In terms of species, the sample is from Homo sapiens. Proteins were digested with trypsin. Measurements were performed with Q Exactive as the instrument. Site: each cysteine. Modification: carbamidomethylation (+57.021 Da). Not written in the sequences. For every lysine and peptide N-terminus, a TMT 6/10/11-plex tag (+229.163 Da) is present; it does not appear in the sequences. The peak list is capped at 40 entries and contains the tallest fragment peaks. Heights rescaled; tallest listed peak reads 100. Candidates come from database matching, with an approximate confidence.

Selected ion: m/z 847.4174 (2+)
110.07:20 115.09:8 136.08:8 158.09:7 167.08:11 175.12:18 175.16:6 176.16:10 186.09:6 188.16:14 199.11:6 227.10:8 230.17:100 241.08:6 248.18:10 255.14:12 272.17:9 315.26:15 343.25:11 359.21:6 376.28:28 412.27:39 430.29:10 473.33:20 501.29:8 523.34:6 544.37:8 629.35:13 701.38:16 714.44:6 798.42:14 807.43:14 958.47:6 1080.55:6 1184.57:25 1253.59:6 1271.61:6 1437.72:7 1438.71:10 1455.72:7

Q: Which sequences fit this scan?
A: LS[Phospho]PEQEGQLMPR
Chance of being right: 0.90

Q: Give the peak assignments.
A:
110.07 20 unassigned
115.09 8 unassigned
136.08 8 unassigned
158.09 7 y1-17
167.08 11 unassigned
175.12 18 y1
175.16 6 unassigned
176.16 10 unassigned
186.09 6 unassigned
188.16 14 unassigned
199.11 6 unassigned
227.10 8 unassigned
230.17 100 whole tag
241.08 6 unassigned
248.18 10 unassigned
255.14 12 y2-17
272.17 9 y2
315.26 15 a1
343.25 11 b1
359.21 6 unassigned
376.28 28 unassigned
412.27 39 b2-98
430.29 10 unassigned
473.33 20 unassigned
501.29 8 unassigned
523.34 6 unassigned
544.37 8 unassigned
629.35 13 unassigned
701.38 16 y6
714.44 6 unassigned
798.42 14 precursor-98^2
807.43 14 unassigned
958.47 6 y8
1080.55 6 b8-98
1184.57 25 y10
1253.59 6 y11-98
1271.61 6 unassigned
1437.72 7 unassigned
1438.71 10 unassigned
1455.72 7 unassigned

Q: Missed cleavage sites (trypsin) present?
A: It has none.

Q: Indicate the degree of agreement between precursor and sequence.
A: The calculated value is m/z 847.4127, and the resulting error is +5.5 ppm.